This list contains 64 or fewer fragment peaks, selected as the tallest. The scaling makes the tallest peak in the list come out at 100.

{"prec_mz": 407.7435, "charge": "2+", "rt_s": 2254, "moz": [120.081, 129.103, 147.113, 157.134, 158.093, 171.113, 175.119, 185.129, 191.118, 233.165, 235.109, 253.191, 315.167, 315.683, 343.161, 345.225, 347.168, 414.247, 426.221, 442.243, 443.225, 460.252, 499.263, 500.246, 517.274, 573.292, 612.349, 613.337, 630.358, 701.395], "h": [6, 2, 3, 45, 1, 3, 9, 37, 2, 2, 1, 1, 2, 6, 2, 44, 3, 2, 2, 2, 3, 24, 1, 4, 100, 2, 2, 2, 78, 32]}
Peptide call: LAIGN(deam)GIR
Est. probability: 90%
Other contenders: LALGN(deam)GLR 5%
The sequence fits with Ile and with Leu.
PTMs: deamidation on N5
Chemical formula: C35H63N11O11
Calculated mass: 813.4709 Da
Precursor error: +2.0 ppm
Bond coverage: 6 of 7
Stretches of unproven order: G6-I7
Annotated peaks, assuming the first: {"a2": 157.134, "y1-17": 158.093, "IG internal": 171.113, "y1": 175.119, "b2": 185.129, "y6^2+": 315.683, "IGN(deam)G internal": 343.161, "y3": 345.225, "y4-18": 442.243, "y4-17": 443.225, "y4": 460.252, "y5-17": 500.246, "y5": 517.274, "y6-17": 613.337, "y6": 630.358, "y7": 701.395}

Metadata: The analysed material came from Homo sapiens. Protease: trypsin. Spectra were acquired by HCD fragmentation.